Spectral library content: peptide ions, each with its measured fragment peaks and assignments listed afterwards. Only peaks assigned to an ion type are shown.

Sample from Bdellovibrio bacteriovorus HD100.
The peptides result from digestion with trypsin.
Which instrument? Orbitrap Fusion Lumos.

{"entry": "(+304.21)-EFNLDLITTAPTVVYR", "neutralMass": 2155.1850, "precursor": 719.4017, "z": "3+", "data": {"434.260": [153, "b1"],"581.326": [222, "b2"],"695.366": [387, "b3"],"734.418": [649, "y6"],"805.460": [328, "y7"],"906.506": [188, "y8"],"923.477": [1000, "b5"],"1007.558": [382, "y9"],"1036.562": [337, "b6"]}}
Conf.: firm

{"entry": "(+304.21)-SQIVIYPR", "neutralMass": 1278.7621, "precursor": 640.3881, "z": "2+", "data": {"255.145": [496, "y2-NH3"],"272.172": [348, "y2"],"305.214": [76, "intact tag"],"341.218": [56, "QIV internal"],"392.247": [154, "b1"],"418.208": [197, "y3-NH3"],"435.235": [203, "y3"],"502.296": [45, "b2-H2O"],"520.305": [414, "b2"],"548.319": [179, "y4"],"605.395": [108, "a3"],"631.380": [55, "parent-H2O^2"],"633.389": [827, "b3"],"647.388": [187, "y5"],"732.457": [1000, "b4"],"760.470": [111, "y6"],"845.541": [664, "b5"],"888.529": [188, "y7"],"980.611": [42, "a6"],"1008.603": [212, "b6"]}}
Conf.: firm

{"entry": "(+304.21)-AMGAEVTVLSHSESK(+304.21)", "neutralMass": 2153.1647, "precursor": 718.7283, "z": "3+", "data": {"305.215": [387, "intact tag"],"348.257": [268, "a1"],"376.252": [1000, "b1"],"451.320": [660, "y1"],"538.349": [363, "y2"],"635.349": [223, "b4"],"667.393": [333, "y3"],"754.426": [754, "y4"],"764.396": [409, "b5"],"863.462": [203, "b6"],"864.464": [204, "b6 13C"],"891.483": [327, "y5"],"946.500": [281, "b7-H2O"],"964.511": [247, "b7"],"978.521": [272, "y6"]}}
Conf.: firm